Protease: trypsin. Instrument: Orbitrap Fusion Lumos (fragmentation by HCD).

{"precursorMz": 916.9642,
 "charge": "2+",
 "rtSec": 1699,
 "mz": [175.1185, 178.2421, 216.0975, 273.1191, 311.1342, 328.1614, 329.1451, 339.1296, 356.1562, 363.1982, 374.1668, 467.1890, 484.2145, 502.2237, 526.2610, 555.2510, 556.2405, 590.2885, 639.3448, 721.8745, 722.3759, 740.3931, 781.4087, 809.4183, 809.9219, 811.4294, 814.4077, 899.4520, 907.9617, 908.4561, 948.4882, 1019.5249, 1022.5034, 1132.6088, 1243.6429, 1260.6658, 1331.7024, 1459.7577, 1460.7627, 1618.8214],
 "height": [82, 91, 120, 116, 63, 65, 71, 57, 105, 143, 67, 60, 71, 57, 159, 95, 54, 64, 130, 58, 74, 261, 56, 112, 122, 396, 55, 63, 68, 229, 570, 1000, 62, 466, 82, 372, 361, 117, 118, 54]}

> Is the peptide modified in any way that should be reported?
Modifications to report: none.

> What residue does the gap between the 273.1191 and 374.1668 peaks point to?
A residue mass of 101.0477, that of threonine (T), matches the observed gap of 101.0477.

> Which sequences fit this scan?
TNGTQAQIAHATLYSTR
Assignment confidence: high, 99%

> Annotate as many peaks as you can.
y1 (175.1185), b2 (216.0975), b3 (273.1191), int. QAQ (328.1614), b4-H2O (356.1562), y3 (363.1982), b4 (374.1668), b5-H2O (484.2145), b5 (502.2237), y4 (526.2610), b6-H2O (555.2510), b6-NH3 (556.2405), y5 (639.3448), y13-NH3++ (721.8745), y6-H2O (722.3759), y6 (740.3931), y15++ (809.4183), y15++ iso1 (809.9219), y7 (811.4294), b8 (814.4077), precursor-H2O++ (907.9617), precursor-NH3++ (908.4561), y8 (948.4882), y9 (1019.5249), b10 (1022.5034), y10 (1132.6088), y11-NH3 (1243.6429), y11 (1260.6658), y12 (1331.7024), y13 (1459.7577), y13 iso1 (1460.7627)

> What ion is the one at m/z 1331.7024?
The ion y12 accounts for m/z 1331.7024: the last 12 residues (AQIAHATLYSTR), charge 1+.

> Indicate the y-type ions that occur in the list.
y1, y3, y4, y5, y6, y7, y8, y9, y10, y11, y12, y13 and y15.